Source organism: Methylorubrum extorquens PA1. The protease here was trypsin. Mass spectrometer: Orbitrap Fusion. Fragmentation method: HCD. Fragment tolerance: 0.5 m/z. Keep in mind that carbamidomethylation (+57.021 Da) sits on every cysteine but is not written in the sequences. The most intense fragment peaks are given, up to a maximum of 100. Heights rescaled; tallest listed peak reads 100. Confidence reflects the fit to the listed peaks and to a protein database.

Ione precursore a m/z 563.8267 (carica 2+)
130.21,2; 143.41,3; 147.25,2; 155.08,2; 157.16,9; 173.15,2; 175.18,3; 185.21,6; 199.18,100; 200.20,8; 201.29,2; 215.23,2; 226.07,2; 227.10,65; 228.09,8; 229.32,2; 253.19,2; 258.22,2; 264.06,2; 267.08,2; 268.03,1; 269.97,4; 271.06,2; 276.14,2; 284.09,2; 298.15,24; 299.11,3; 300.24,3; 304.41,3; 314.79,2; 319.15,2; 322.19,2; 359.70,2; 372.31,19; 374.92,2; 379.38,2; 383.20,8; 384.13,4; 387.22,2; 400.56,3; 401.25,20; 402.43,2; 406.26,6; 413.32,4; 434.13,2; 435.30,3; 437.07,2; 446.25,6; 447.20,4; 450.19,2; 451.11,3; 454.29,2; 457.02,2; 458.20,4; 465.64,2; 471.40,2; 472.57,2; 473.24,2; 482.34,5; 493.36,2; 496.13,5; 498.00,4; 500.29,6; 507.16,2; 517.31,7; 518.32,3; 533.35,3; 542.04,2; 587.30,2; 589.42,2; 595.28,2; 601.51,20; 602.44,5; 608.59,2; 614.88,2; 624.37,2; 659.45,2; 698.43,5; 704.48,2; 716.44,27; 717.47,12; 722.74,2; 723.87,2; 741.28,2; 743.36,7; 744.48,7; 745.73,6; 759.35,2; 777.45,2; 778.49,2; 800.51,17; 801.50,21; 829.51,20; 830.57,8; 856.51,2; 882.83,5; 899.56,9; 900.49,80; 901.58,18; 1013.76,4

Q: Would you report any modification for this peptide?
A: The answer is no.

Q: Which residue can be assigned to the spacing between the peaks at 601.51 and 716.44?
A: The match is aspartate (D): gap 114.93, residue mass 115.03.

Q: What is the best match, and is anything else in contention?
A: IIAIDTVPER
Estimated confidence: 0.99

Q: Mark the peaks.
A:
* 175.18 = y1
* 401.25 = y3
* 500.29 = y4
* 601.51 = y5
* 716.44 = y6
* 829.51 = y7
* 900.49 = y8
* 227.10 = b2
* 298.15 = b3
* 157.16 = y1-H2O
* 482.34 = y4-H2O
* 199.18 = a2
* 402.43 = y3 iso1
* 602.44 = y5 iso1
* 717.47 = y6 iso1
* 830.57 = y7 iso1
* 901.58 = y8 iso1

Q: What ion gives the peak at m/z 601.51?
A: The ion observed at m/z 601.51 is y5. It represents the last 5 residues (TVPER), charge 1+.

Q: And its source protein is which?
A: Glutathione-dependent formaldehyde dehydrogenase (KEC54_07945, A0AAX3WKY8), residues 213 to 222 (shared; other genes: 1).

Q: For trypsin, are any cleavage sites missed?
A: None present.

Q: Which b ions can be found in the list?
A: b2 and b3.